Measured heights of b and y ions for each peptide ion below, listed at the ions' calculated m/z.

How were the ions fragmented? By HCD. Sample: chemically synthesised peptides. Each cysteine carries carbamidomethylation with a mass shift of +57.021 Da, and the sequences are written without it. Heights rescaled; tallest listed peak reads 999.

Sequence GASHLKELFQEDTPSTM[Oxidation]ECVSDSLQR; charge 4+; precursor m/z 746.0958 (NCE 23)
129.066 | 20 (b2)
175.119 | 104 (y1)
208.634 | 13 (y3^2)
303.178 | 72 (y2)
353.180 | 32 (y6^2)
402.714 | 46 (y7^2)
416.262 | 59 (y3)
482.729 | 94 (y8^2)
503.294 | 149 (y4)
547.251 | 41 (y9^2)
618.321 | 198 (y5)
620.768 | 54 (y10^2)
630.296 | 25 (b17^3)
673.311 | 175 (b18^3)
705.353 | 999 (y6)
726.654 | 70 (b19^3)
728.857 | 212 (b13^2)
759.677 | 23 (b20^3)
763.335 | 25 (y13^2)
777.383 | 25 (b14^2)
788.688 | 30 (b21^3)
804.421 | 318 (y7)
820.899 | 146 (b15^2)
871.423 | 173 (b16^2)
936.421 | 58 (b25^3)
944.941 | 169 (b17^2)
964.452 | 151 (y8)
1009.462 | 173 (b18^2)
1089.478 | 71 (b19^2)
1093.494 | 90 (y9)
1456.707 | 39 (b13)

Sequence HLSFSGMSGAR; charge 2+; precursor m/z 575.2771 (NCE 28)
175.119 | 24 (y1)
251.150 | 615 (b2)
338.182 | 46 (b3)
390.210 | 14 (y4)
485.251 | 14 (b4)
521.250 | 11 (y5)
572.283 | 16 (b5)
578.271 | 54 (y6)
629.304 | 4 (b6)
665.304 | 88 (y7)
760.345 | 5 (b7)
812.372 | 131 (y8)
847.377 | 4 (b8)
899.404 | 999 (y9)
975.435 | 5 (b10)
1012.488 | 251 (y10)

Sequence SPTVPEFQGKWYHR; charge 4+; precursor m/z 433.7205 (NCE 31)
175.119 | 601 (y1)
185.092 | 333 (b2)
286.140 | 247 (b3)
312.178 | 350 (y2)
331.164 | 33 (y4^2)
374.526 | 93 (y8^3)
385.208 | 282 (b4)
395.211 | 122 (y5^2)
423.722 | 523 (y6^2)
449.891 | 591 (y10^3)
475.241 | 632 (y3)
482.261 | 111 (b5)
487.751 | 268 (y7^2)
561.286 | 763 (y8^2)
611.304 | 190 (b6)
625.807 | 311 (y9^2)
661.320 | 999 (y4)
674.333 | 851 (y10^2)
789.415 | 104 (y5)
846.437 | 442 (y6)
974.495 | 44 (y7)
1121.564 | 63 (y8)

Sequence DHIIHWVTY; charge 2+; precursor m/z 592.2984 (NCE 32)
182.081 | 308 (y1)
253.093 | 626 (b2)
283.129 | 519 (y2)
308.664 | 76 (b5^2)
366.177 | 406 (b3)
382.197 | 12 (y3)
401.703 | 607 (b6^2)
451.238 | 114 (b7^2)
479.261 | 343 (b4)
501.761 | 77 (b8^2)
534.785 | 13 (y8^2)
568.277 | 11 (y4)
616.320 | 999 (b5)
705.336 | 34 (y5)
802.399 | 269 (b6)
818.420 | 21 (y6)
901.468 | 145 (b7)
931.504 | 25 (y7)
1002.516 | 8 (b8)

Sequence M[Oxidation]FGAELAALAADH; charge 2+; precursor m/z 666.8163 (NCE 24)
156.077 | 172 (y1)
271.104 | 123 (y2)
295.111 | 716 (b2)
342.141 | 207 (y3)
352.133 | 340 (b3)
413.178 | 333 (y4)
423.170 | 316 (b4)
526.262 | 275 (y5)
552.212 | 264 (b5)
597.299 | 488 (y6)
665.296 | 190 (b6)
668.336 | 624 (y7)
736.333 | 156 (b7)
781.420 | 535 (y8)
807.371 | 150 (b8)
910.463 | 583 (y9)
920.455 | 110 (b9)
981.500 | 318 (y10)
991.492 | 59 (b10)
1038.521 | 999 (y11)
1185.590 | 149 (y12)

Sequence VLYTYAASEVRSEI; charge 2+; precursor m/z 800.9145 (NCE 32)
132.102 | 7 (y1)
213.160 | 556 (b2)
348.177 | 10 (y3)
376.223 | 134 (b3)
477.271 | 114 (b4)
504.278 | 169 (y4)
603.346 | 306 (y5)
640.334 | 22 (b5)
711.371 | 10 (b6)
732.389 | 137 (y6)
782.408 | 9 (b7)
819.421 | 550 (y7)
890.458 | 784 (y8)
961.495 | 999 (y9)
1124.558 | 622 (y10)
1225.606 | 525 (y11)
1253.652 | 20 (b11)
1388.669 | 310 (y12)
1501.753 | 12 (y13)

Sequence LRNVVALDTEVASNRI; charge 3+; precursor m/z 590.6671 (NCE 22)
132.102 | 65 (y1)
242.156 | 4 (b4^2)
270.192 | 6 (b2)
280.661 | 22 (y5^2)
288.203 | 15 (y2)
291.690 | 11 (b5^2)
327.208 | 44 (b6^2)
330.195 | 97 (y6^2)
383.750 | 57 (b7^2)
394.717 | 20 (y7^2)
402.246 | 122 (y3)
441.264 | 100 (b8^2)
445.241 | 72 (y8^2)
483.304 | 68 (b4)
489.278 | 578 (y4)
491.788 | 270 (b9^2)
502.754 | 12 (y9^2)
556.309 | 401 (b10^2)
559.296 | 17 (y10^2)
560.315 | 999 (y5)
582.372 | 165 (b5)
605.843 | 191 (b11^2)
641.362 | 78 (b12^2)
653.409 | 202 (b6)
659.383 | 576 (y6)
684.878 | 12 (b13^2)
766.493 | 144 (b7)
788.426 | 124 (y7)
819.950 | 158 (b15^2)
881.520 | 176 (b8)
889.474 | 58 (y8)
982.568 | 65 (b9)
1004.501 | 56 (y9)
1111.611 | 220 (b10)
1117.585 | 9 (y10)
1210.679 | 7 (b11)

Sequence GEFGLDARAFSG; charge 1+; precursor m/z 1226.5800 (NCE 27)
537.278 | 22 (y5)
608.315 | 999 (y6)
723.342 | 34 (y7)
846.410 | 78 (b8)
893.448 | 23 (y9)
1040.516 | 275 (y10)
1151.548 | 39 (b11)

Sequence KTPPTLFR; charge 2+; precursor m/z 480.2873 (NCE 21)
175.119 | 13 (y1)
230.150 | 180 (b2)
317.190 | 12 (y5^2)
327.203 | 3 (b3)
365.716 | 999 (y6^2)
416.240 | 73 (y7^2)
424.255 | 3 (b4)
633.372 | 58 (y5)
730.425 | 621 (y6)
785.456 | 4 (b7)
831.472 | 202 (y7)

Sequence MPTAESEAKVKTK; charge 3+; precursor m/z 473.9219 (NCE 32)
147.113 | 118 (y1)
229.101 | 50 (b2)
248.160 | 196 (y2)
302.213 | 27 (y5^2)
330.148 | 43 (b3)
337.732 | 151 (y6^2)
376.255 | 120 (y3)
402.253 | 10 (y7^2)
445.769 | 134 (y8^2)
475.324 | 204 (y4)
510.290 | 151 (y9^2)
530.228 | 18 (b5)
545.809 | 450 (y10^2)
586.803 | 6 (b11^2)
596.333 | 706 (y11^2)
603.419 | 96 (y5)
617.260 | 12 (b6)
644.859 | 999 (y12^2)
674.456 | 137 (y6)
746.303 | 8 (b7)
803.499 | 70 (y7)
890.531 | 221 (y8)
1019.573 | 135 (y9)
1090.610 | 144 (y10)
1191.658 | 72 (y11)

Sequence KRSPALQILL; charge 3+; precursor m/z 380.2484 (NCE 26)
132.102 | 510 (y1)
245.186 | 86 (y2)
285.203 | 7 (b2)
327.208 | 76 (b6^2)
372.235 | 7 (b3)
391.238 | 999 (b7^2)
447.780 | 809 (b8^2)
469.288 | 200 (b4)
504.322 | 62 (b9^2)
540.325 | 48 (b5)
653.409 | 181 (b6)
767.503 | 67 (y7)
781.468 | 382 (b7)
894.552 | 187 (b8)

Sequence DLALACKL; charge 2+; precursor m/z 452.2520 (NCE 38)
132.102 | 550 (y1)
229.118 | 999 (b2)
260.197 | 636 (y2)
300.155 | 259 (b3)
420.228 | 380 (y3)
491.265 | 388 (y4)
604.349 | 163 (y5)
675.386 | 196 (y6)